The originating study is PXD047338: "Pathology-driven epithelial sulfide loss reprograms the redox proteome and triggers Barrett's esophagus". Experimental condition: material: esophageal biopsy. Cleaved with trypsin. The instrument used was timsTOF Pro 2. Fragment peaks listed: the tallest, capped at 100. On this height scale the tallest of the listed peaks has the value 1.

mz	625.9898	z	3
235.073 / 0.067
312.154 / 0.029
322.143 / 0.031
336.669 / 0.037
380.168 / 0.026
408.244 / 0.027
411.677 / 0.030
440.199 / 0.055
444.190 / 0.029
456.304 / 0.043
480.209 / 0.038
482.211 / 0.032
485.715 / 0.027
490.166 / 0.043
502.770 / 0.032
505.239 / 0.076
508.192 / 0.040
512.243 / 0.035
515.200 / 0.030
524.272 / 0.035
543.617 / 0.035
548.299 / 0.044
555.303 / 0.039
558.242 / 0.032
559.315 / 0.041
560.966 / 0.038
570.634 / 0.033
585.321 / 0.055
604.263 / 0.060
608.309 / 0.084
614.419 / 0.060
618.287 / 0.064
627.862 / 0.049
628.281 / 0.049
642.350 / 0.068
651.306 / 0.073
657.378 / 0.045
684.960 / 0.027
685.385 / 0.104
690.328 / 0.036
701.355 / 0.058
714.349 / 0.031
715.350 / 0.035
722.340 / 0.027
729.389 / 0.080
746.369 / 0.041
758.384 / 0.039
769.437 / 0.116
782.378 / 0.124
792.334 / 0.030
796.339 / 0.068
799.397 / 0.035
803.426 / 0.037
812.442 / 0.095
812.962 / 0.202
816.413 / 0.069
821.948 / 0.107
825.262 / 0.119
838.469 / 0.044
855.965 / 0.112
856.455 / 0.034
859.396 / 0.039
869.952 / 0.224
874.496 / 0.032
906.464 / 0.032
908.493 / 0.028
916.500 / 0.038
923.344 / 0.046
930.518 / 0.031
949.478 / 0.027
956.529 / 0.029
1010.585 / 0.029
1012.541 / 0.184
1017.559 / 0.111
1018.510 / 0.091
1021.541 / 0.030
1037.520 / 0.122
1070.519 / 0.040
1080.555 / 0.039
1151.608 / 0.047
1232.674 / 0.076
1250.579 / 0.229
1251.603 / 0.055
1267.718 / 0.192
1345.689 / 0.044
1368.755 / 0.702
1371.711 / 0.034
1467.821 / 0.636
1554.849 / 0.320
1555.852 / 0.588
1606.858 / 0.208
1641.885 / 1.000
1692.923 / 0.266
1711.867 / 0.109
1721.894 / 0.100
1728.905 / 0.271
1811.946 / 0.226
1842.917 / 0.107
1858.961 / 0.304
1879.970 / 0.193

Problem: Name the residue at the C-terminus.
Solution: Arginine, symbol R.

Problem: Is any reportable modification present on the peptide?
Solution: Yes: oxidation on M1.

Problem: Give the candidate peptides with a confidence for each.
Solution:
* M(+15.99)SSSVTVRPVSSGEALPR [very strong, 99%]

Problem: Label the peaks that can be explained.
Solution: 235.073 -> b2, 642.350 -> y6, 729.389 -> y7, 746.369 -> b15^2, 799.397 -> y8-NH3, 812.442 -> y16-H2O^2, 816.413 -> y8, 855.965 -> y17-H2O^2, 856.455 -> y17-NH3^2, 1012.541 -> y10, 1151.608 -> y11-NH3, 1267.718 -> y12, 1368.755 -> y13, 1467.821 -> y14, 1554.849 -> y15, 1555.852 -> y15+i, 1641.885 -> y16, 1711.867 -> y17-NH3, 1728.905 -> y17

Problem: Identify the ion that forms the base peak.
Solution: The peak at m/z 1641.885 is y16: the last 16 residues (SSVTVRPVSSGEALPR), charge 1+.

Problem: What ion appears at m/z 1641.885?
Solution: The peak at m/z 1641.885 comes from y16, that is, the last 16 residues (SSVTVRPVSSGEALPR), charge 1+.

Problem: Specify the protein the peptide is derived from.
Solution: Beta/gamma crystallin domain-containing protein 2 (CRYBG2, Q8N1P7), residues 192 to 209.